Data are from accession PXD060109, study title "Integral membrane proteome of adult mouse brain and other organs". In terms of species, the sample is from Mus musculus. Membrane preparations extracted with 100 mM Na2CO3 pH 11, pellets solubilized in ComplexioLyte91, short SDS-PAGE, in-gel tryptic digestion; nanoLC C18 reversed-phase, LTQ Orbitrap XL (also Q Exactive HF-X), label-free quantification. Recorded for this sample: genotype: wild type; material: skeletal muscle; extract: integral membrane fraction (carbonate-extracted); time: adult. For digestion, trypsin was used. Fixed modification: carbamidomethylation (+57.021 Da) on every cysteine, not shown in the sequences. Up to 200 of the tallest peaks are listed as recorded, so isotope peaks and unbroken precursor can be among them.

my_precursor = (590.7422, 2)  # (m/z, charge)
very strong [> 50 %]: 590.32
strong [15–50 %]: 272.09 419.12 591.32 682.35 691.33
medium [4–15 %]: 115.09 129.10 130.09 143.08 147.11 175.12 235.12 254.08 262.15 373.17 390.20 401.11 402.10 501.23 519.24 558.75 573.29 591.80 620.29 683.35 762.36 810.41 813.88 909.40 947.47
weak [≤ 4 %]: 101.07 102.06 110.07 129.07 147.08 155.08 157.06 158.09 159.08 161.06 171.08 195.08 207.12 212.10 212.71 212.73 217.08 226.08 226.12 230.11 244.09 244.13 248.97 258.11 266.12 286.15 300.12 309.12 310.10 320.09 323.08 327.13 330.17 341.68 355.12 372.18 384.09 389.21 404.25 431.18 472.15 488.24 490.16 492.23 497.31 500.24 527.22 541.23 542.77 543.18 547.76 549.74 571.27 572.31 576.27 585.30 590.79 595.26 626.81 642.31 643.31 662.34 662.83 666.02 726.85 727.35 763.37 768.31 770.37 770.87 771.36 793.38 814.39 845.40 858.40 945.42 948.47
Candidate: [+27.9949]-DQM[+15.9949]AATEQDK (confidence 75%)
Matched peaks: 272.09 (b2), 419.12 (b3), 691.33 (y6), 620.29 (y5), 762.36 (y7), 129.10 (y1-H2O), 254.08 (b2-H2O), 373.17 (y3-NH3), 147.11 (y1), 390.20 (y3), 519.24 (y4), 558.75 (precursor-CH4SO^2), 401.11 (b3-H2O), 909.40 (y8), 501.23 (y4-H2O), 130.09 (y1-NH3), 402.10 (b3-NH3), 372.18 (y3-H2O), 490.16 (b4), 244.09 (a2), 845.40 (y8-CH4SO), 101.07 (imm Q), 472.15 (b4-H2O), 102.06 (imm E), 355.12 (b3-CH4SO), 763.37 (y7 isotope), 543.18 (b5-H2O), 244.13 (y2-H2O)